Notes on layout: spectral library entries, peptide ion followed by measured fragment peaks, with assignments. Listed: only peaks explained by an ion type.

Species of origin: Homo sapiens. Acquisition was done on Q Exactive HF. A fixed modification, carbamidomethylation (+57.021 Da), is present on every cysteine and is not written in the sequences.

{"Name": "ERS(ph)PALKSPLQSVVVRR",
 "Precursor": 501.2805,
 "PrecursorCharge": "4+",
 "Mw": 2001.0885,
 "mz": [101.07, 112.09, 169.10, 175.12, 351.89, 355.17, 422.26, 426.24, 453.15, 478.80, 496.78, 497.03, 497.28, 527.33, 529.36, 570.85, 603.23, 621.24, 634.89, 636.34, 716.31, 726.95],
 "I": [12, 12, 11, 35, 13, 9, 14, 13, 10, 20, 12, 17, 15, 88, 11, 100, 20, 20, 47, 17, 15, 9],
 "ion": ["immonium Q", "immonium R-NH3", "PA internal", "y1", "y9³⁺", "b3-H3PO4", "y7²⁺", "b8-H3PO4²⁺", "b3", "y8²⁺", "p-H2O⁴⁺", "p-NH3⁴⁺", "p-NH3⁴⁺ iso1", "y9²⁺", "y4", "y10²⁺", "b5-H2O", "b5", "y11²⁺", "b6-H3PO4", "b6-H2O", "y13²⁺"]}
Probability correct: 0.99